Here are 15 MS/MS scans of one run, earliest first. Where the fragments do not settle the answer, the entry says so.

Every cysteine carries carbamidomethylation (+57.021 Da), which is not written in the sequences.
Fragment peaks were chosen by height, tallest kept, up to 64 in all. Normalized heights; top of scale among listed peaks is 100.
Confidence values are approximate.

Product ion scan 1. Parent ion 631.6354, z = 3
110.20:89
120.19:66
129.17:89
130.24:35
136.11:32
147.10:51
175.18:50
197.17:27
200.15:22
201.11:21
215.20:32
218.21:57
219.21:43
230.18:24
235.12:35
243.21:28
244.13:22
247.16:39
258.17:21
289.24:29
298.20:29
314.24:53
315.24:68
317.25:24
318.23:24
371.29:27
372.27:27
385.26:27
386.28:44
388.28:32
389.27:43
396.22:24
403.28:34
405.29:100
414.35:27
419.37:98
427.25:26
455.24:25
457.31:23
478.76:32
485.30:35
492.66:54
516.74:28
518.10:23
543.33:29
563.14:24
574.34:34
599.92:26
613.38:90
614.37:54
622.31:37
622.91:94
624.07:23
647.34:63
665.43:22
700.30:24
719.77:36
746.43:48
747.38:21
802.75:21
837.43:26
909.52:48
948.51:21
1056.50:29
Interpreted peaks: 147.10: y1 +K, 218.21: y2 +A, 289.24: y3 +A, 647.34: y6 +TQE, 746.43: y7 +V, 909.52: y8 +Y, 1056.50: y9 +F, 719.77: y13²⁺, 247.16: b2 +[Delta:H(2)C(2)]-YG, 613.38: b6, 700.30: b7 +S, 837.43: b8 +H, 419.37: b8²⁺, 574.34: b10²⁺ +FY, 802.75: b14²⁺, 129.17: y1-H2O, 200.15: y2-H2O, 665.43: b12-H2O²⁺, 427.25: a4, 455.24: b4 or y8²⁺, 492.66: b9²⁺ or b13³⁺, 110.20: immonium H, 120.19: immonium F, 136.11: immonium Y, 747.38: y7 isotope
Suggested sequence: [Delta:H(2)C(2)]-YGAHGTSHFYVTQEAAK 90%
Modified residues: an acetaldehyde adduct on the N-terminus | Calculated mass: 1891.8853 Da | Matched intensity: 45%

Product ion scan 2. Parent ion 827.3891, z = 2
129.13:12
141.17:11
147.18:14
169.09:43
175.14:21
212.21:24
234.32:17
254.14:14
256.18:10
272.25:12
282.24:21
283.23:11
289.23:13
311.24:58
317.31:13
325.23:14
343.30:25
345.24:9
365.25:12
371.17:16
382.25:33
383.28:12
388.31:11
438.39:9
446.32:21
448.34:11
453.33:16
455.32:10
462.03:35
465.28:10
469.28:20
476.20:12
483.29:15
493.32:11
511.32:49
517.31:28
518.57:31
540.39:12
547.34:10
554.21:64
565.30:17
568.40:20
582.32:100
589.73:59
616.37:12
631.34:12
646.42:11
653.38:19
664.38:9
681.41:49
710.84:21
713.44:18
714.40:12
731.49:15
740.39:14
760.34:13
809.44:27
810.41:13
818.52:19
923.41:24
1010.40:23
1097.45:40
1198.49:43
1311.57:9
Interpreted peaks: 289.23: y3 +GGR, 388.31: y4 +V, 517.31: y5 +E, 631.34: y6 +N, 760.34: y7 +Q[Deamidated], 923.41: y8 +Y, 462.03: y8²⁺, 1010.40: y9 +S, 1097.45: y10 +S, 1198.49: y11 +T, 1311.57: y12 +L, 740.39: y14²⁺ +PA, 272.25: b3 +SSP, 343.30: b4 +A, 371.17: y4-NH3, 254.14: b3-H2O, 325.23: b4-H2O, 713.44: b8-H2O, 147.18: a2, 616.37: a7, 175.14: y1 or b2, 731.49: b8 or y14-H2O²⁺, 818.52: precursor-H2O²⁺
Suggested sequence: SSPALTSSYQ[Deamidated]NEVGGR 85%; else SSPALTSSYQN[Deamidated]EVGGR 15%
The site of the modification is ambiguous.
Modified residues: deamidation on Q10 | Chemical formula: C68H108N20O28 | Calculated mass: 1652.7642 Da | Matched intensity: 32%

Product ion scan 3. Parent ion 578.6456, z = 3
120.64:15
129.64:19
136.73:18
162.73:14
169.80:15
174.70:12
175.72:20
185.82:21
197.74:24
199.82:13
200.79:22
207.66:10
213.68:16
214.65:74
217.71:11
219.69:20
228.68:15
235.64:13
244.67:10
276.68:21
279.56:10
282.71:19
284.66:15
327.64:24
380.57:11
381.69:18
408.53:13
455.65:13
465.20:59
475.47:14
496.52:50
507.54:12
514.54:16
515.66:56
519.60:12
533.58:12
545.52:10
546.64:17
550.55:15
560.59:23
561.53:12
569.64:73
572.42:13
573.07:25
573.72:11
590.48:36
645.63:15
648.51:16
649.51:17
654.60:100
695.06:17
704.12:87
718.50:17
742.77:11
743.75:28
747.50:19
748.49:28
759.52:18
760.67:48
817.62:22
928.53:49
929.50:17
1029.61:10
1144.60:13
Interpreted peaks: 590.48: y5, 718.50: y6 +K, 928.53: y8 +PL, 465.20: y8²⁺, 1029.61: y9 +T, 515.66: y9²⁺, 1144.60: y10 +D, 654.60: y11²⁺ +Y, 704.12: y12²⁺ +V, 760.67: y13²⁺ +I, 817.62: y14²⁺ +N, 929.50: y8 isotope
Suggested sequence: VNIVYDTPLKGQETR at M+1 95%
Modified residues: none | Chemical formula: C76H125N21O25 | Calculated mass: 1731.9155 Da | Matched intensity: 34%

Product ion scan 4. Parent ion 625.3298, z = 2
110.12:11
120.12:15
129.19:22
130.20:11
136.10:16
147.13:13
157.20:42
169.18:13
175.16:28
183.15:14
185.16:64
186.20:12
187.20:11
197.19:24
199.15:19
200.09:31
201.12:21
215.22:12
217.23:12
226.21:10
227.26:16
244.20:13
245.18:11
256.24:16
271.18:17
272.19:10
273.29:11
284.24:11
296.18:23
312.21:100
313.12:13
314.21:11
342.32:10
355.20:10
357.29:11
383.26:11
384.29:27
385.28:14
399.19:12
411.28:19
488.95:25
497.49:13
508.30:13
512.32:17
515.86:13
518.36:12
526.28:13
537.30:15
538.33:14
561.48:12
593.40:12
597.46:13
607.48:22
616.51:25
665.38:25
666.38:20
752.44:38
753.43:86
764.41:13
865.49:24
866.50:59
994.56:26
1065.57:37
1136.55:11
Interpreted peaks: 175.16: y1 +R, 537.30: y4 +TFN, 666.38: y5 +Q[Deamidated], 753.43: y6 +S, 866.50: y7 +L, 994.56: y8 +Q, 1065.57: y9 +A, 1136.55: y10 +A, 185.16: b2 +LA, 256.24: b3 +A, 384.29: b4 +Q, 271.18: y2-H2O, 157.20: a2, 616.51: precursor-H2O²⁺, 120.12: immonium F
Suggested sequence: LAAQLSQ[Deamidated]TFNR 50%; else LAAQLSQTFN[Deamidated]R 35%; else LAAQ[Deamidated]LSQTFNR 15%
The site of the modification is ambiguous.

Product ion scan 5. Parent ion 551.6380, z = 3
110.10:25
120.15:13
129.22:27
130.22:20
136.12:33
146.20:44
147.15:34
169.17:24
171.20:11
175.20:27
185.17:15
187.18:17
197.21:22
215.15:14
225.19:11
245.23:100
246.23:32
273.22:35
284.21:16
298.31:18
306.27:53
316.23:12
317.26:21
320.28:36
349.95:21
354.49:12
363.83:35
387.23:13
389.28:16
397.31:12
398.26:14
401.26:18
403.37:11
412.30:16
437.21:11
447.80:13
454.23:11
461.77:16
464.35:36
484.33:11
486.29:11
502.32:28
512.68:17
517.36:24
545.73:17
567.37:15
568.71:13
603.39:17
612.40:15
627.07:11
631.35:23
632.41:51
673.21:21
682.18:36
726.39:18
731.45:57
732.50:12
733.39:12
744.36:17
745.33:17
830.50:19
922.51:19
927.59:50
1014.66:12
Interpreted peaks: 147.15: y1 +K, 246.23: y2 +V, 317.26: y3 +A, 517.36: y5 +SI, 632.41: y6 +D, 731.45: y7 +V, 830.50: y8 +V, 927.59: y9 +P, 464.35: y9²⁺, 1014.66: y10 +S, 627.07: y12²⁺ +TH, 273.22: b2 +[Delta:H(2)C(2)]-VF, 401.26: b3 +Q, 502.32: b4 +T, 320.28: b5²⁺ +H, 726.39: b6 +S, 363.83: b6²⁺, 922.51: b8 +PV, 461.77: b8²⁺, 612.40: b11²⁺ +VDS, 484.33: b4-H2O, 403.37: b7-H2O²⁺, 603.39: b11-H2O²⁺, 245.23: a2, 412.30: b7²⁺ or y4-H2O, 545.73: precursor-H2O³⁺, 110.10: immonium H, 120.15: immonium F, 732.50: y7 isotope
Suggested sequence: [Delta:H(2)C(2)]-VFQTHSPVVDSIAVK 85%
Modified residues: an acetaldehyde adduct on the N-terminus | Calculated mass: 1651.8934 Da | Matched intensity: 54%

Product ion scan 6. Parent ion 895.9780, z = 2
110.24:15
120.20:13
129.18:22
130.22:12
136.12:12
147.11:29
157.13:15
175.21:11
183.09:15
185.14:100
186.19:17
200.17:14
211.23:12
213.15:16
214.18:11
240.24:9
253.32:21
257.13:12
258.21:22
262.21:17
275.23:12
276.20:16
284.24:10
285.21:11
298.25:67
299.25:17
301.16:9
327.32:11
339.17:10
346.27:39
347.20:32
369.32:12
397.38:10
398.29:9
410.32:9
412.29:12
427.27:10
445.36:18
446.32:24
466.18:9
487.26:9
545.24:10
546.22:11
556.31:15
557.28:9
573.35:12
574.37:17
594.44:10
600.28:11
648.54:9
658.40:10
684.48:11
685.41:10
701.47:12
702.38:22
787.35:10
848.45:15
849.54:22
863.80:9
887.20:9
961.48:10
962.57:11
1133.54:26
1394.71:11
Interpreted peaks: 147.11: y1 +K, 275.23: y2 +Q, 346.27: y3 +A, 445.36: y4 +V, 574.37: y5 +Q[Deamidated], 702.38: y6 +Q, 849.54: y7 +F, 962.57: y8 +L, 1133.54: y10 +GN, 1394.71: y12 +NM[Oxidation], 185.14: b2 +IA, 298.25: b3 +I, 397.38: b4 +V, 658.40: b6 +NM[Oxidation], 129.18: y1-H2O, 257.13: y2-H2O, 258.21: y2-NH3, 427.27: y4-H2O, 556.31: y5-H2O, 684.48: y6-H2O, 157.13: a2, 369.32: a4, 887.20: precursor-H2O²⁺, 120.20: immonium F
Suggested sequence: IAIVNM[Oxidation]GNLFQQ[Deamidated]VAQK 55%; else IAIVNM[Oxidation]GNLFQQVAQ[Deamidated]K 20%; else IAIVNM[Oxidation]GNLFQ[Deamidated]QVAQK 15%; else IAIVNM[Oxidation]GN[Deamidated]LFQQVAQK 5%
The site of the modification is ambiguous.

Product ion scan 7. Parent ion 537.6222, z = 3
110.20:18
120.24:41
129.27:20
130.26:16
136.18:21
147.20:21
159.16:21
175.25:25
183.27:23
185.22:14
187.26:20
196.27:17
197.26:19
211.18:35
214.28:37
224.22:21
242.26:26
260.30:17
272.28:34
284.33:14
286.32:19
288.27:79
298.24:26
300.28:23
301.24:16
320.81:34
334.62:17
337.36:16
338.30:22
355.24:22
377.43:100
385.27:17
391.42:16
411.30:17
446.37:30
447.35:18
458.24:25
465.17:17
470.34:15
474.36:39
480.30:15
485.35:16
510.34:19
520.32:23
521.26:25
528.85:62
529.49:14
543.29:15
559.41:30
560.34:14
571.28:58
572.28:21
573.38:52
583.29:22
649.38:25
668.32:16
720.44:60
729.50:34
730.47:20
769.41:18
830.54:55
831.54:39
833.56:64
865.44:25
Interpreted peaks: 147.20: y1 +K, 260.30: y2 +I, 446.37: y3 +W, 559.41: y4 +I, 729.50: y6 +GL, 830.54: y7 +T, 411.30: b3 +ICH, 571.28: b4 +C, 286.32: b4²⁺, 668.32: b5 +P, 391.42: b6²⁺ +I, 470.34: b8²⁺ +TG, 583.29: b10²⁺ +LI, 242.26: y2-H2O, 543.29: a4, 110.20: immonium H, 159.16: immonium W, 560.34: y4 isotope, 572.28: b4 isotope, 730.47: y6 isotope
Suggested sequence: ICHCPITGLIWIK 99%
Modified residues: only the fixed ones | Chemical formula: C74H119N19O17S2 | Calculated mass: 1609.8473 Da | Matched intensity: 27% | Cleavage: one end was not made by the enzyme

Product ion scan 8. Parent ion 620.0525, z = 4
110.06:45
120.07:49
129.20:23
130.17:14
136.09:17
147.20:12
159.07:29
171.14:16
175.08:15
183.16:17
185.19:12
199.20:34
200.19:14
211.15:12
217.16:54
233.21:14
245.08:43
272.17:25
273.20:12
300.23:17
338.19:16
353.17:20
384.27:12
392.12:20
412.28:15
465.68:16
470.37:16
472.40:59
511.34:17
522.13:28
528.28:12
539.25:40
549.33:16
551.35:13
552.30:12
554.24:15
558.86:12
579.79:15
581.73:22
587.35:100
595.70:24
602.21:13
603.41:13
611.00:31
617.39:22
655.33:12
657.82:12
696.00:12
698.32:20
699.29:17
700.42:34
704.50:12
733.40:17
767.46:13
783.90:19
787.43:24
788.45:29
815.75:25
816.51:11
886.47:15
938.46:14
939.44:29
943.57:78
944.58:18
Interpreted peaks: 147.20: y1 +K, 412.28: y4 +GHA, 549.33: y5 +H, 733.40: y7 +LA, 943.57: y9 +PL, 472.40: y9²⁺, 522.13: y10²⁺ +V, 245.08: b2 +DE, 392.12: b3 +F, 767.46: b12²⁺, 338.19: y3-NH3, 787.43: b6-H2O, 217.16: a2, 110.06: immonium H, 120.07: immonium F, 136.09: immonium Y, 944.58: y9 isotope
Suggested sequence: DEFIYHEMMTHVPLLAHGHAK at M+1 99%
Modified residues: none | Chemical formula: C112H166N30O30S2 | Calculated mass: 2475.1828 Da | Matched intensity: 36%

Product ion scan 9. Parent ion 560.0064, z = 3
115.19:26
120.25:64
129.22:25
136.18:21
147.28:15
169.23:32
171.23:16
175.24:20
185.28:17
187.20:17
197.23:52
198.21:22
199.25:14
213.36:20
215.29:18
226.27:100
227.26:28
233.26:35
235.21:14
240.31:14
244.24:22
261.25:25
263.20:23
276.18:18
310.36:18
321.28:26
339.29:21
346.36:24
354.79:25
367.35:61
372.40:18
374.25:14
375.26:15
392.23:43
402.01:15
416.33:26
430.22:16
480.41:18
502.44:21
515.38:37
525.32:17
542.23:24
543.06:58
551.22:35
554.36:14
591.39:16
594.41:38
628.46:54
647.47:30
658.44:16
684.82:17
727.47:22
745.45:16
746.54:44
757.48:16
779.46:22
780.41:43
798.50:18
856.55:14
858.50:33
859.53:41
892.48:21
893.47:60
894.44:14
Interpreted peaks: 147.28: y1 +K, 244.24: y2 +P, 372.40: y3 +K, 647.47: y5 +FQ, 746.54: y6 +V, 859.53: y7 +I, 543.06: y9²⁺ +PQ, 197.23: b2 +[Delta:H(2)C(2)]-LG, 310.36: b3 +I, 367.35: b4 +G, 480.41: b5 +L, 594.41: b6 +N, 346.36: b7²⁺ +P, 129.22: y1-H2O, 226.27: y2-H2O, 757.48: b14-H2O²⁺, 169.23: a2, 339.29: a4, 554.36: precursor-H2O³⁺, 120.25: immonium F
Suggested sequence: [Delta:H(2)C(2)]-LGIGLNPQIVFQKPK 90%
Modified residues: an acetaldehyde adduct on the N-terminus | Calculated mass: 1676.9978 Da | Matched intensity: 41%

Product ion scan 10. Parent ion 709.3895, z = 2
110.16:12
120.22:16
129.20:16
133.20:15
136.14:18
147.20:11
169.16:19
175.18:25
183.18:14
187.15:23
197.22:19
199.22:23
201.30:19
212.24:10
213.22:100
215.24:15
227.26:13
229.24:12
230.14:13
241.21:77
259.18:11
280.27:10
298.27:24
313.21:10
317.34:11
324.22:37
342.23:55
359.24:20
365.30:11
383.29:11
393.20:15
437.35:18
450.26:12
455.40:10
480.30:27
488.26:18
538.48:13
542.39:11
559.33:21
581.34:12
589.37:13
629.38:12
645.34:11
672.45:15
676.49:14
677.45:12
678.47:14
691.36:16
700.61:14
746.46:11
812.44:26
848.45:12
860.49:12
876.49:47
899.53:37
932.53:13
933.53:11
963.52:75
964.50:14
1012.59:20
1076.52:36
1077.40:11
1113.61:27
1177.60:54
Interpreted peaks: 175.18: y1 +R, 359.24: y3 +AI, 488.26: y4 +E, 559.33: y5 +A, 672.45: y6 +L, 876.49: y8 +GM[Oxidation], 963.52: y9 +S, 1076.52: y10 +L, 1177.60: y11 +T, 589.37: y11²⁺, 241.21: b2 +[Delta:H(2)C(2)]-TL, 342.23: b3 +T, 455.40: b4 +L, 542.39: b5 +S, 746.46: b7 +GM[Oxidation], 324.22: b3-H2O, 437.35: b4-H2O, 581.34: b6-H2O, 213.22: a2, 700.61: precursor-H2O²⁺, 964.50: y9 isotope, 1077.40: y10 isotope
Suggested sequence: [Delta:H(2)C(2)]-TLTLSGM[Oxidation]LAEAIR 80%

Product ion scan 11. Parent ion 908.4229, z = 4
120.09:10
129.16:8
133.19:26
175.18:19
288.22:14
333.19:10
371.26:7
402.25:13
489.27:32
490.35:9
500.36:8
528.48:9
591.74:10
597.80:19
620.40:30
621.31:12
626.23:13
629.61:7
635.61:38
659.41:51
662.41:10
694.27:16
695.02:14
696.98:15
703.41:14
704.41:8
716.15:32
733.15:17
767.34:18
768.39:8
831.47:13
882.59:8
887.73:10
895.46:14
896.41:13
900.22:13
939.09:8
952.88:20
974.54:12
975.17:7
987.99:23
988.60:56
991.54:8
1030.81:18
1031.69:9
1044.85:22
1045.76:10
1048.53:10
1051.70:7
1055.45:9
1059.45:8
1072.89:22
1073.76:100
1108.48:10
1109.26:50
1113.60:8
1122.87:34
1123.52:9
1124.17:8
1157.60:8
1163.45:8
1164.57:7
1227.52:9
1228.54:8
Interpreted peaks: 175.18: y1 +R, 288.22: y2 +L, 402.25: y3 +N, 489.27: y4 +S, 620.40: y5 +M, 767.34: y6 +M[Oxidation], 895.46: y7 +Q, 1055.45: y8 +C, 528.48: y8²⁺, 1227.52: y10 +N[Deamidated]G, 694.27: y11²⁺ +C, 371.26: b3 +VRD, 500.36: b4 +E, 733.15: b11²⁺, 635.61: b15³⁺, 987.99: b16²⁺ +A, 659.41: b16³⁺, 696.98: b17³⁺ +L, 716.15: b18³⁺ +G, 1122.87: b19²⁺ +V, 1113.60: b19-H2O²⁺, 952.88: b15²⁺ or y24³⁺, 1044.85: b17²⁺ or y26³⁺, 120.09: immonium F, 490.35: y4 isotope, 621.31: y5 isotope, 768.39: y6 isotope, 1228.54: y10 isotope
Suggested sequence: VRDEFETFFHRPQTLALGVCN[Deamidated]GCQM[Oxidation]MSNLR 60%; else VRDEFETFFHRPQTLALGVCNGCQ[Deamidated]M[Oxidation]MSNLR 10%; else VRDEFETFFHRPQ[Deamidated]TLALGVCNGCQM[Oxidation]MSNLR 10%
The site of the modification is ambiguous.

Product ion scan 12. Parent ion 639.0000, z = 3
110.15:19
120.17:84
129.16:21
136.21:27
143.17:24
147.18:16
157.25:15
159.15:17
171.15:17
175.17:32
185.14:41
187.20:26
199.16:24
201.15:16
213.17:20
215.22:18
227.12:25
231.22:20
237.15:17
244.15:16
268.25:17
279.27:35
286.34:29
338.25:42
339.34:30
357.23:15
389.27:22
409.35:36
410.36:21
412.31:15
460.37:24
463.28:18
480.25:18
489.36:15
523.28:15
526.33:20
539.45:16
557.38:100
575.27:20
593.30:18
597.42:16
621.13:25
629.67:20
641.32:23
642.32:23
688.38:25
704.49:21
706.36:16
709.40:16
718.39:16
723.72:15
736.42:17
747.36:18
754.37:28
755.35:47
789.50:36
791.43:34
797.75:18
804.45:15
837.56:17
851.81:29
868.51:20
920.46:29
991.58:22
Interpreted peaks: 175.17: y1 +R, 389.27: y3 +IT, 460.37: y4 +A, 557.38: y5 +P, 279.27: y5²⁺, 704.49: y6 +F, 791.43: y7 +S, 718.39: y13²⁺, 480.25: b3 +[Acetyl]-YHH, 593.30: b4 +L, 706.36: b5 +L, 920.46: b7 +VD, 575.27: b4-H2O, 688.38: b5-H2O, 489.36: b8²⁺ or y9-H2O²⁺, 110.15: immonium H, 120.17: immonium F, 136.21: immonium Y
Suggested sequence: [Acetyl]-YHHLLVDGFSFPAITR 55%

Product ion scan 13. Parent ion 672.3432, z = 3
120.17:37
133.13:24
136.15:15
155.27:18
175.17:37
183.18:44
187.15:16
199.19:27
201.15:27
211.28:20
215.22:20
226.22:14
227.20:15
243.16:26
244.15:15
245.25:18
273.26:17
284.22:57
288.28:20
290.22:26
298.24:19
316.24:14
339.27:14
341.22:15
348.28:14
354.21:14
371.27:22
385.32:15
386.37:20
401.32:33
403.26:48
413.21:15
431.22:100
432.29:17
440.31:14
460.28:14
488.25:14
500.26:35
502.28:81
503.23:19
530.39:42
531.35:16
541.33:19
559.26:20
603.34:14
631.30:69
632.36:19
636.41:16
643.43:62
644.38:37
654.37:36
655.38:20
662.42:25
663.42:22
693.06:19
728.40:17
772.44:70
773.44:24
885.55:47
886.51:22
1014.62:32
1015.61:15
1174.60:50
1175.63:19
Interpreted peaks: 175.17: y1 +R, 288.28: y2 +L, 401.32: y3 +L, 201.15: y3²⁺, 530.39: y4 +E, 643.43: y5 +L, 772.44: y6 +E, 885.55: y7 +L, 1014.62: y8 +E, 1174.60: y9 +C, 693.06: y11²⁺ +PI, 284.22: b3 +[Delta:H(2)C(2)]-AGE, 431.22: b4 +F, 502.28: b5 +A, 631.30: b6 +E, 728.40: b7 +P, 413.21: b4-H2O, 403.26: a4, 603.34: a6, 120.17: immonium F, 432.29: b4 isotope, 503.23: b5 isotope, 531.35: y4 isotope, 632.36: b6 isotope, 773.44: y6 isotope, 886.51: y7 isotope, 1015.61: y8 isotope, 1175.63: y9 isotope
Suggested sequence: [Delta:H(2)C(2)]-AGEFAEPICELELELLR 85%
Modified residues: an acetaldehyde adduct on the N-terminus | Calculated mass: 2014.0081 Da | Matched intensity: 58%

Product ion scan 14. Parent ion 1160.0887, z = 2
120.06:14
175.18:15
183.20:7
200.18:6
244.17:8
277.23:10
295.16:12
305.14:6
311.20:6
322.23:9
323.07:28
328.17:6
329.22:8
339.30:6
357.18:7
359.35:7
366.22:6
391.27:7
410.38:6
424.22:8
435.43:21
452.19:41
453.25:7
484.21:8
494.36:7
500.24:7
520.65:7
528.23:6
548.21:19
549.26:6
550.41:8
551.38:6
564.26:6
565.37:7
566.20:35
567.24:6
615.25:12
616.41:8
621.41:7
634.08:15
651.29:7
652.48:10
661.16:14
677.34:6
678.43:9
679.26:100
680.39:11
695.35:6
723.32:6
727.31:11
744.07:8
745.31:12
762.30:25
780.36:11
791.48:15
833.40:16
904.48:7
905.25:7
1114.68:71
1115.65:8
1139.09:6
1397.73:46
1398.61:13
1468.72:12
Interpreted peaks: 175.18: y1 +R, 322.23: y2 +F, 435.43: y3 +L, 550.41: y4 +D, 621.41: y5 +A, 791.48: y7 +GL, 1114.68: y10 +PIL, 615.25: y11²⁺ +D, 1397.73: y13 +PA, 1468.72: y14 +A, 323.07: b2 +[Formyl]-M[Oxidation]F, 452.19: b3 +E, 566.20: b4 +N, 679.26: b5 +I, 780.36: b6 +T, 548.21: b4-H2O, 661.16: b5-H2O, 762.30: b6-H2O, 833.40: b7-H2O, 905.25: b8-NH3, 295.16: a2, 424.22: a3, 651.29: a5, 120.06: immonium F, 453.25: b3 isotope, 567.24: b4 isotope, 680.39: b5 isotope, 1115.65: y10 isotope
Suggested sequence: [Formyl]-M[Oxidation]FENITAAPADPILGLADLFR 85%
Modified residues: formylation on the N-terminus and oxidation on M1 | Chemical formula: C105H163N25O32S | Calculated mass: 2318.1617 Da | Matched intensity: 68%

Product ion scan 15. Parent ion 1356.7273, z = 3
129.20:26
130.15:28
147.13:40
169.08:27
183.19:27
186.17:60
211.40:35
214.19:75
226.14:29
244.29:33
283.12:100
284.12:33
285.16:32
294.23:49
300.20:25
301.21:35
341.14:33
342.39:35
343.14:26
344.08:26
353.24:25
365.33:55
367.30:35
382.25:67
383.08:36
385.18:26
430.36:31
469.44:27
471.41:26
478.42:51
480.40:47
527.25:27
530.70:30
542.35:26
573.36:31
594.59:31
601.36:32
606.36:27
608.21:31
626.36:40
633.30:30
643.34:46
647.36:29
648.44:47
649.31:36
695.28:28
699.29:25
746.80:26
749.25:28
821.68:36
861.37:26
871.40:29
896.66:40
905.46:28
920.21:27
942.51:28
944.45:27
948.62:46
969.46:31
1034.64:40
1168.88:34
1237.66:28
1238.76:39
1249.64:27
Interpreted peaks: 147.13: y1 +K, 294.23: y2 +F, 365.33: y3 +A, 183.19: y3²⁺, 478.42: y4 +L, 648.44: y6 +GI, 948.62: y9 +QAT, 1237.66: y12 +AM[Oxidation]A, 969.46: y28³⁺, 214.19: b2 +NV, 301.21: b3 +S, 643.34: b6 +VNE, 1034.64: b9 +PFF, 942.51: b17²⁺, 1238.76: b23²⁺, 129.20: y1-H2O, 130.15: y1-NH3, 382.25: b4-H2O, 626.36: b6-NH3, 186.17: a2
Suggested sequence: NVSVNEPFFQ[Deamidated]GHFPGKPILPGVLILEAM[Oxidation]AQATGILAFK 65%

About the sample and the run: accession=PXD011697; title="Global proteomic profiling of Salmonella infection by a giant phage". The sample comes from Salmonella phage SPN3US. The proteins underwent trypsin digestion. The data come from Orbitrap Fusion Lumos. The fragment scans are low resolution (about ±0.5 m/z).